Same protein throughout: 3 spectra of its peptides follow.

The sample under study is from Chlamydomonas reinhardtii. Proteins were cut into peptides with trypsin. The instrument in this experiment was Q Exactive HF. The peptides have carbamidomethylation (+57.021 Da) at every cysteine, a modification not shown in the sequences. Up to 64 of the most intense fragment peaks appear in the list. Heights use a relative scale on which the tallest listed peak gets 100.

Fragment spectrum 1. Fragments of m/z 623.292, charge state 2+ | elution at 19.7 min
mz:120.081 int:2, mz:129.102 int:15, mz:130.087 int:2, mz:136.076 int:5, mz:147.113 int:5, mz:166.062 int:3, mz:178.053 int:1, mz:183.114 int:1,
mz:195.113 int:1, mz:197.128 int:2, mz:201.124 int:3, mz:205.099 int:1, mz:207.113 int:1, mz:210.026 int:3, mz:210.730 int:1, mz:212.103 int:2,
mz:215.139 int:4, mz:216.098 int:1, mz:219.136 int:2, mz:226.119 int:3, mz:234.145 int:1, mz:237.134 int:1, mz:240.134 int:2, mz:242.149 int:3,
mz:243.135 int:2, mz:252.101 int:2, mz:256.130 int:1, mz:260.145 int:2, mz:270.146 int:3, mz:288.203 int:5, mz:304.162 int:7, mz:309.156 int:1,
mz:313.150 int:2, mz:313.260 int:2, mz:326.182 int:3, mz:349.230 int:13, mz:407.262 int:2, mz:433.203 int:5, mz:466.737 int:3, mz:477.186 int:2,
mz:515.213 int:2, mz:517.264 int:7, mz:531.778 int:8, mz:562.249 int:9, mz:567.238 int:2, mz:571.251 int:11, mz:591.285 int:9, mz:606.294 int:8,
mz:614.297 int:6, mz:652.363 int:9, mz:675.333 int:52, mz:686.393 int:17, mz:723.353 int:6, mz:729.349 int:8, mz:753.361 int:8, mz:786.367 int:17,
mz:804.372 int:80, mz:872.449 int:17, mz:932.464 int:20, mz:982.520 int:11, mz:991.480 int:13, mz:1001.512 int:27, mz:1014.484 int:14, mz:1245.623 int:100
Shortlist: {"[-17.0265]-QAMKELEEER": "firm"}
Matched peaks:
mz:120.081 int:2 <?>, mz:129.102 int:15 <?>, mz:130.087 int:2 <?>, mz:136.076 int:5 <?>, mz:147.113 int:5 <?>, mz:166.062 int:3 <?>, mz:178.053 int:1 <?>, mz:183.114 int:1 <?>,
mz:195.113 int:1 <?>, mz:197.128 int:2 <?>, mz:201.124 int:3 <?>, mz:205.099 int:1 <?>, mz:207.113 int:1 <?>, mz:210.026 int:3 <?>, mz:210.730 int:1 <?>, mz:212.103 int:2 <?>,
mz:215.139 int:4 <?>, mz:216.098 int:1 <?>, mz:219.136 int:2 <?>, mz:226.119 int:3 <?>, mz:234.145 int:1 <?>, mz:237.134 int:1 <?>, mz:240.134 int:2 <?>, mz:242.149 int:3 <?>,
mz:243.135 int:2 <?>, mz:252.101 int:2 <?>, mz:256.130 int:1 <?>, mz:260.145 int:2 <?>, mz:270.146 int:3 <?>, mz:288.203 int:5 <?>, mz:304.162 int:7 <y2>, mz:309.156 int:1 <?>,
mz:313.150 int:2 <?>, mz:313.260 int:2 <?>, mz:326.182 int:3 <?>, mz:349.230 int:13 <?>, mz:407.262 int:2 <?>, mz:433.203 int:5 <y3>, mz:466.737 int:3 <y7^2>, mz:477.186 int:2 <?>,
mz:515.213 int:2 <?>, mz:517.264 int:7 <?>, mz:531.778 int:8 <?>, mz:562.249 int:9 <y4>, mz:567.238 int:2 <?>, mz:571.251 int:11 <b5>, mz:591.285 int:9 <?>, mz:606.294 int:8 <?>,
mz:614.297 int:6 <?>, mz:652.363 int:9 <?>, mz:675.333 int:52 <y5>, mz:686.393 int:17 <?>, mz:723.353 int:6 <?>, mz:729.349 int:8 <?>, mz:753.361 int:8 <?>, mz:786.367 int:17 <y6-18>,
mz:804.372 int:80 <y6>, mz:872.449 int:17 <?>, mz:932.464 int:20 <y7>, mz:982.520 int:11 <?>, mz:991.480 int:13 <?>, mz:1001.512 int:27 <?>, mz:1014.484 int:14 <?>, mz:1245.623 int:100 <?>

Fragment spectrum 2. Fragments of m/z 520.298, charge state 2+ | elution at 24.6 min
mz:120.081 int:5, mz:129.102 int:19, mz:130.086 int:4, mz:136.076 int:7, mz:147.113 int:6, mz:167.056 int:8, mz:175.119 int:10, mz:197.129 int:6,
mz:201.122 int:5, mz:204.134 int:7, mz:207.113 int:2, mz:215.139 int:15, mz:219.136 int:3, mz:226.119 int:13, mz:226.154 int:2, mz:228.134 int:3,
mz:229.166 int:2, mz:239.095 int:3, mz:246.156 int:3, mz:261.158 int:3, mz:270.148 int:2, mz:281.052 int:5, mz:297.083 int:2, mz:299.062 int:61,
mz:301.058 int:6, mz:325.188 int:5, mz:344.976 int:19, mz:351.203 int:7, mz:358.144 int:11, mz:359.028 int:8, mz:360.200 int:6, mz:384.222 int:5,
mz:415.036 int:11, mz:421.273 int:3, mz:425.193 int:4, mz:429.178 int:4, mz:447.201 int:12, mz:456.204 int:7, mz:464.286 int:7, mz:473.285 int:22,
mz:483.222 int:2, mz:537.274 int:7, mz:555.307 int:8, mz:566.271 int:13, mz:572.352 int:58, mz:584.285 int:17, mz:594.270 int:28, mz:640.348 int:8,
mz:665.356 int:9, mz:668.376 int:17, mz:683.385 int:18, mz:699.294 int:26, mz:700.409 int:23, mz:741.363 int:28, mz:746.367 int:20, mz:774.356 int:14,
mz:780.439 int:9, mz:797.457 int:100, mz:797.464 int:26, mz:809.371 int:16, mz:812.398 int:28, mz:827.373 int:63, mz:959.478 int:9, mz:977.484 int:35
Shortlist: {"ELPQVLGQR": "firm"}
Matched peaks:
mz:120.081 int:5 <?>, mz:129.102 int:19 <?>, mz:130.086 int:4 <?>, mz:136.076 int:7 <?>, mz:147.113 int:6 <?>, mz:167.056 int:8 <?>, mz:175.119 int:10 <y1>, mz:197.129 int:6 <?>,
mz:201.122 int:5 <?>, mz:204.134 int:7 <?>, mz:207.113 int:2 <?>, mz:215.139 int:15 <a2>, mz:219.136 int:3 <?>, mz:226.119 int:13 <?>, mz:226.154 int:2 <?>, mz:228.134 int:3 <?>,
mz:229.166 int:2 <?>, mz:239.095 int:3 <?>, mz:246.156 int:3 <?>, mz:261.158 int:3 <?>, mz:270.148 int:2 <?>, mz:281.052 int:5 <?>, mz:297.083 int:2 <?>, mz:299.062 int:61 <?>,
mz:301.058 int:6 <?>, mz:325.188 int:5 <internal PQV>, mz:344.976 int:19 <?>, mz:351.203 int:7 <?>, mz:358.144 int:11 <?>, mz:359.028 int:8 <?>, mz:360.200 int:6 <y3>, mz:384.222 int:5 <?>,
mz:415.036 int:11 <?>, mz:421.273 int:3 <?>, mz:425.193 int:4 <?>, mz:429.178 int:4 <?>, mz:447.201 int:12 <?>, mz:456.204 int:7 <?>, mz:464.286 int:7 <?>, mz:473.285 int:22 <y4>,
mz:483.222 int:2 <?>, mz:537.274 int:7 <?>, mz:555.307 int:8 <?>, mz:566.271 int:13 <?>, mz:572.352 int:58 <y5>, mz:584.285 int:17 <?>, mz:594.270 int:28 <?>, mz:640.348 int:8 <?>,
mz:665.356 int:9 <?>, mz:668.376 int:17 <?>, mz:683.385 int:18 <y6-17>, mz:699.294 int:26 <?>, mz:700.409 int:23 <y6>, mz:741.363 int:28 <?>, mz:746.367 int:20 <?>, mz:774.356 int:14 <?>,
mz:780.439 int:9 <y7-17>, mz:797.457 int:100 <?>, mz:797.464 int:26 <y7>, mz:809.371 int:16 <?>, mz:812.398 int:28 <?>, mz:827.373 int:63 <?>, mz:959.478 int:9 <?>, mz:977.484 int:35 <?>

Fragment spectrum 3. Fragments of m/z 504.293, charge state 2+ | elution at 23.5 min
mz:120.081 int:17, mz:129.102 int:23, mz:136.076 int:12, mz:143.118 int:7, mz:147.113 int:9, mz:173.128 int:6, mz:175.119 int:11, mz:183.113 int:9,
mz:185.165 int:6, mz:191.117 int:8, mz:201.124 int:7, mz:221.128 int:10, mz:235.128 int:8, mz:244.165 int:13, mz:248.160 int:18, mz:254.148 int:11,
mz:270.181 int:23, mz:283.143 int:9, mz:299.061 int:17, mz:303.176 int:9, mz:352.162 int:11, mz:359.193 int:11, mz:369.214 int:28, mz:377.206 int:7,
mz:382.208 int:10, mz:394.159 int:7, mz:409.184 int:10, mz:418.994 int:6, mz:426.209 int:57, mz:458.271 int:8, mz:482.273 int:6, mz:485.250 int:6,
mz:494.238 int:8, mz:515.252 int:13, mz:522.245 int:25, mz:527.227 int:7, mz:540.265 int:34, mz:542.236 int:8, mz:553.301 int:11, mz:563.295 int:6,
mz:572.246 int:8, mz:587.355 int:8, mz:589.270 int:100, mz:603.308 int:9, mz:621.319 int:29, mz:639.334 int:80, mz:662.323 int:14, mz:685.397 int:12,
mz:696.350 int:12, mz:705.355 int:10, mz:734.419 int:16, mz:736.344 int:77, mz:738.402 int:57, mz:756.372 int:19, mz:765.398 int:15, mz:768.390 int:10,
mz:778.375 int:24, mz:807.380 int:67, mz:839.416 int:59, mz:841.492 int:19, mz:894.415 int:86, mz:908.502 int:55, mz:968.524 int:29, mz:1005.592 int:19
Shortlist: {"VGLVVYETK": "firm"}
Matched peaks:
mz:120.081 int:17 <?>, mz:129.102 int:23 <a2>, mz:136.076 int:12 <imm. Y>, mz:143.118 int:7 <?>, mz:147.113 int:9 <y1>, mz:173.128 int:6 <?>, mz:175.119 int:11 <?>, mz:183.113 int:9 <?>,
mz:185.165 int:6 <?>, mz:191.117 int:8 <?>, mz:201.124 int:7 <?>, mz:221.128 int:10 <?>, mz:235.128 int:8 <?>, mz:244.165 int:13 <?>, mz:248.160 int:18 <y2>, mz:254.148 int:11 <?>,
mz:270.181 int:23 <b3>, mz:283.143 int:9 <?>, mz:299.061 int:17 <?>, mz:303.176 int:9 <?>, mz:352.162 int:11 <?>, mz:359.193 int:11 <y3-18>, mz:369.214 int:28 <?>, mz:377.206 int:7 <y3>,
mz:382.208 int:10 <?>, mz:394.159 int:7 <internal YET>, mz:409.184 int:10 <?>, mz:418.994 int:6 <?>, mz:426.209 int:57 <?>, mz:458.271 int:8 <?>, mz:482.273 int:6 <?>, mz:485.250 int:6 <?>,
mz:494.238 int:8 <?>, mz:515.252 int:13 <?>, mz:522.245 int:25 <?>, mz:527.227 int:7 <?>, mz:540.265 int:34 <y4>, mz:542.236 int:8 <?>, mz:553.301 int:11 <?>, mz:563.295 int:6 <?>,
mz:572.246 int:8 <?>, mz:587.355 int:8 <?>, mz:589.270 int:100 <?>, mz:603.308 int:9 <?>, mz:621.319 int:29 <y5-18>, mz:639.334 int:80 <y5>, mz:662.323 int:14 <?>, mz:685.397 int:12 <?>,
mz:696.350 int:12 <?>, mz:705.355 int:10 <?>, mz:734.419 int:16 <?>, mz:736.344 int:77 <?>, mz:738.402 int:57 <y6>, mz:756.372 int:19 <?>, mz:765.398 int:15 <?>, mz:768.390 int:10 <?>,
mz:778.375 int:24 <?>, mz:807.380 int:67 <?>, mz:839.416 int:59 <?>, mz:841.492 int:19 <?>, mz:894.415 int:86 <?>, mz:908.502 int:55 <y8>, mz:968.524 int:29 <?>, mz:1005.592 int:19 <?>

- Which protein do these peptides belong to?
  SAM-dependent MTase RsmB/NOP-type domain-containing protein (CHLRE_06g273413v5, A0A2K3DNJ8).

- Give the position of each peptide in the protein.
  VGLVVYETK (374-382), ELPQVLGQR (476-484), QAMKELEEER (791-800).

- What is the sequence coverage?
  3% of the protein: 28 of 900 residues.